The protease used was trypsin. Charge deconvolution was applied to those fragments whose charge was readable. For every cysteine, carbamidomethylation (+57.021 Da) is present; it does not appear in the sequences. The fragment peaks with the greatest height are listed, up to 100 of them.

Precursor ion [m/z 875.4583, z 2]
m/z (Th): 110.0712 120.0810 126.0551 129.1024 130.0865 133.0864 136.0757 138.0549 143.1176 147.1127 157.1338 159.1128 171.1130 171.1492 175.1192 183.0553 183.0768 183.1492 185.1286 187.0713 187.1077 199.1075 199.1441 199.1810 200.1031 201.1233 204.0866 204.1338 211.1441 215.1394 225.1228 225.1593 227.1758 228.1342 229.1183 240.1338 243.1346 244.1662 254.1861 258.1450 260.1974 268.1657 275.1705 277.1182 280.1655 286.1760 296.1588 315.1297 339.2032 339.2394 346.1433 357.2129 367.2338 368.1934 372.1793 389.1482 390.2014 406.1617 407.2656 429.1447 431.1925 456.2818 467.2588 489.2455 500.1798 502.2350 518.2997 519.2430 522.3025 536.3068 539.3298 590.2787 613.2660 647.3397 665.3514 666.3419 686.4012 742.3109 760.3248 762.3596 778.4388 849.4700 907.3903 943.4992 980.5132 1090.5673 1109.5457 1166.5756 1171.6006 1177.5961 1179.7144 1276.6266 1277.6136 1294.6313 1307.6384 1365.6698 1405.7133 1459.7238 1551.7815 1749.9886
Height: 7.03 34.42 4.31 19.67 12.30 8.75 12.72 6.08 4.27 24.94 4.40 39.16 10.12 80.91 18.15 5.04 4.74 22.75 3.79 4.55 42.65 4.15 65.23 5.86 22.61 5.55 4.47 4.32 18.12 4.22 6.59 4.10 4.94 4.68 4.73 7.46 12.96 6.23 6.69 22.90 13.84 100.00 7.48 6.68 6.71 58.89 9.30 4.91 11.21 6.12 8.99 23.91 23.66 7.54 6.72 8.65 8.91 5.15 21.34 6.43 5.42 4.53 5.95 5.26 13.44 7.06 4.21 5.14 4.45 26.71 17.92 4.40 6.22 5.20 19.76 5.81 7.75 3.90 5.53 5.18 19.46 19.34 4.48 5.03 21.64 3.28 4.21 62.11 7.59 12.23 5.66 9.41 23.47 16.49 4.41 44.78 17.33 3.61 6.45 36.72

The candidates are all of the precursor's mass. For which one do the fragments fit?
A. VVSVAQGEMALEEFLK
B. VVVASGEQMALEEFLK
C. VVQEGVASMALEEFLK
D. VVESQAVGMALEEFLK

Candidate A. b and y ions that find a matching peak: 16 for A, 12 for B, 10 for C and 10 for D.

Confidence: confident, 99%
Fragment assignments: {"120.0810": "imm. F", "129.1024": "y1-H2O", "130.0865": "y1-NH3", "143.1176": "int. VA-CO", "147.1127": "y1", "157.1338": "int. AL-CO", "159.1128": "int. VS-CO", "171.1130": "int. VA", "171.1492": "a2", "185.1286": "int. AL", "187.0713": "int. GE", "187.1077": "int. VS", "199.1441": "b2", "200.1031": "int. AQ", "215.1394": "int. LE-CO", "225.1228": "int. LE-H2O", "240.1338": "int. SVA-H2O", "243.1346": "int. LE", "258.1450": "int. SVA", "260.1974": "y2", "268.1657": "b3-H2O", "277.1182": "int. EF", "286.1760": "b3", "315.1297": "int. QGE", "357.2129": "int. VSVA", "367.2338": "b4-H2O", "372.1793": "int. LEE", "389.1482": "int. GEMA", "390.2014": "int. EFL", "406.1617": "int. EEF", "407.2656": "y3", "456.2818": "b5", "518.2997": "y4-H2O", "519.2430": "int. LEEF", "536.3068": "y4", "647.3397": "y5-H2O", "665.3514": "y5", "778.4388": "y6", "849.4700": "y7", "980.5132": "y8", "1109.5457": "y9", "1166.5756": "y10", "1276.6266": "y11-H2O", "1277.6136": "y11-NH3", "1294.6313": "y11", "1365.6698": "y12", "1551.7815": "y14"}